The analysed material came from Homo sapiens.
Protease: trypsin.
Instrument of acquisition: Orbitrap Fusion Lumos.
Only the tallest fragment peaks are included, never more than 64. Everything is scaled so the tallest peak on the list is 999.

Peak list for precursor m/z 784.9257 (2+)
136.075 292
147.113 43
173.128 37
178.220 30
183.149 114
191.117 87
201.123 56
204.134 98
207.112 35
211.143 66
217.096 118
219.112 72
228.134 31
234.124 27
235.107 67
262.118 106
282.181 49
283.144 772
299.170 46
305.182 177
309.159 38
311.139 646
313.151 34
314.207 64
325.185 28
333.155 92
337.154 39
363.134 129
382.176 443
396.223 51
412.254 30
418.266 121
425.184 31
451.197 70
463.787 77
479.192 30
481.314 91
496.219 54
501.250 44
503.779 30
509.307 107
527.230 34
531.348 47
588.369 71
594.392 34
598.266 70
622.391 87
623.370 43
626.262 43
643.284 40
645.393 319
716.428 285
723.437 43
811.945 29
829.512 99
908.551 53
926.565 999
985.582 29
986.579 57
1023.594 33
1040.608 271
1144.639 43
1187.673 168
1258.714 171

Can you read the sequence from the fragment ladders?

In neutral form, the 2+ precursor at m/z 784.9257 has a mass of 1567.837 Da.

Reading from the C-terminal end, the y series starts at water plus a proton (19.018):
y1 147.113: +128.095 = K
y2 204.134: +57.021 = G
y3 305.182: +101.048 = T
y4 418.266: +113.084 = L/I
y5 531.348: +113.082 = L/I
y6 588.369: +57.021 = G
y7 645.393: +57.024 = G
y8 716.428: +71.035 = A
y9 829.512: +113.084 = L/I
y10 926.565: +97.053 = P
y11 1040.608: +114.043 = N
y12 1187.673: +147.065 = F
y13 1258.714: +71.041 = A
Taking the last y ion from MH+ leaves 310.13 = a mass that would fit F + Y

b-ion ladder, read starting at the N-terminus, from a single proton (1.007):
b2 311.139: +310.132 = a mass that would fit F + Y
b3 382.176: +71.037 = A
b5 643.284: +261.108 = a mass that would fit F + N

That gives <310.132>AFNPLAGGLLTGK; these steps do not settle the rest. Mass does not tell L from I, so L stands for either.

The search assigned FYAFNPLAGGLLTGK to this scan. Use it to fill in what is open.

Gap 310.132 -> FY (310.132)
Its calculated mass is 1567.840 Da, and the precursor gives 1567.837.

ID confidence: 0.99
Marked peaks: 147.113 y1, 204.134 y2, 305.182 y3, 418.266 y4, 531.348 y5, 588.369 y6, 645.393 y7, 716.428 y8, 829.512 y9, 926.565 y10, 463.787 y10 2+, 1040.608 y11, 1187.673 y12, 1258.714 y13, 311.139 b2, 382.176 b3, 643.284 b5, 908.551 y10-H2O, 626.262 b5-NH3, 283.144 a2, 183.149 internal-PL-CO, 191.117 internal-AF-CO, 207.112 internal-YA-CO, 211.143 internal-PL, 219.112 internal-AF, 228.134 internal-GGL, 234.124 internal-FN-CO, 235.107 internal-YA, 262.118 internal-FN, 282.181 internal-PLA, 299.170 internal-LAGG, 325.185 internal-NPL, 333.155 internal-AFN, 396.223 internal-NPLA, 496.219 internal-YAFN, 509.307 internal-PLAGGL, 136.075 imm. Y